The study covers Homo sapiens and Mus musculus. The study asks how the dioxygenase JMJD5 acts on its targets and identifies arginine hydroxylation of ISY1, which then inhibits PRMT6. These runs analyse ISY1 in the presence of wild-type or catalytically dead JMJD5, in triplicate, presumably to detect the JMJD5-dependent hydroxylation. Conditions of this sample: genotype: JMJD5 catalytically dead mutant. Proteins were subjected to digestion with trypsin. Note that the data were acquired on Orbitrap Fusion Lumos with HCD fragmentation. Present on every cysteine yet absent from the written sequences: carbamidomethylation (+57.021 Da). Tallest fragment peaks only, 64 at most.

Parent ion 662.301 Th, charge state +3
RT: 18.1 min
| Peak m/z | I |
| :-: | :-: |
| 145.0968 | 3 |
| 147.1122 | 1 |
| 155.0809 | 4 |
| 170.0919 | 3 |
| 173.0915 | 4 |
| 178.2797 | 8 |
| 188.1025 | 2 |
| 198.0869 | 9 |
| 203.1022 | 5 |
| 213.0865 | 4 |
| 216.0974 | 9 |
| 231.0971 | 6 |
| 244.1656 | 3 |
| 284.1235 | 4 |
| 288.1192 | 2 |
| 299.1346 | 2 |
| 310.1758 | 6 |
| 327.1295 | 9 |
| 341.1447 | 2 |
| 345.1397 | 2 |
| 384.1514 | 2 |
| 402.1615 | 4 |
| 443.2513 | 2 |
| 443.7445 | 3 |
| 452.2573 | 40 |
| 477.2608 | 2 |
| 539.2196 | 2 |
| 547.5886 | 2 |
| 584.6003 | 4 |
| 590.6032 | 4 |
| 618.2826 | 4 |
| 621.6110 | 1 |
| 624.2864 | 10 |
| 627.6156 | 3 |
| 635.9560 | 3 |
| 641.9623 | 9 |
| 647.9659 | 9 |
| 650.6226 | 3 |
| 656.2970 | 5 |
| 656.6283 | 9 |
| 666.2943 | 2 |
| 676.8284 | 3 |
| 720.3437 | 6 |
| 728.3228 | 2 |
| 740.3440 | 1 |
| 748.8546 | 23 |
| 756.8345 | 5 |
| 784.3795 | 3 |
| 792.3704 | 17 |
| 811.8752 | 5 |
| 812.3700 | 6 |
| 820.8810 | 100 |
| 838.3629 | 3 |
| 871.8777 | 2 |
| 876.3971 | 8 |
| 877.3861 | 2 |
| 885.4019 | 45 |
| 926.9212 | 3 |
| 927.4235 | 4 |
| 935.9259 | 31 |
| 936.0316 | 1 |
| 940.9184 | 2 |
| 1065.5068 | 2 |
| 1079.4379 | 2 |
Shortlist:
* [+43.0058]-ATEGSGSMRGGGGGNAREYK (prob. 75%)
Observed mass: 1983.881 Da
Peak annotations: 147.1122 y1 | 188.1025 a2 | 198.0869 b2-H2O | 203.1022 internal TE-CO | 213.0865 internal TE-H2O | 216.0974 b2 | 231.0971 internal TE | 288.1192 internal TEG | 310.1758 y2 | 327.1295 b3-H2O | 345.1397 b3 | 384.1514 b4-H2O | 402.1615 b4 | 547.5886 y17³⁺ | 590.6032 y18³⁺ | 624.2864 y19³⁺ | 656.2970 parent-H2O³⁺ | 656.6283 parent-NH3³⁺ | 676.8284 y13²⁺ | 720.3437 y14²⁺ | 740.3440 y15-NH3²⁺ | 748.8546 y15²⁺ | 792.3704 y16²⁺ | 811.8752 y17-H2O²⁺ | 812.3700 y17-NH3²⁺ | 820.8810 y17²⁺ | 838.3629 b18²⁺ | 876.3971 y18-H2O²⁺ | 885.4019 y18²⁺ | 926.9212 y19-H2O²⁺ | 927.4235 y19-H2O²⁺+i | 935.9259 y19²⁺ | 1065.5068 y11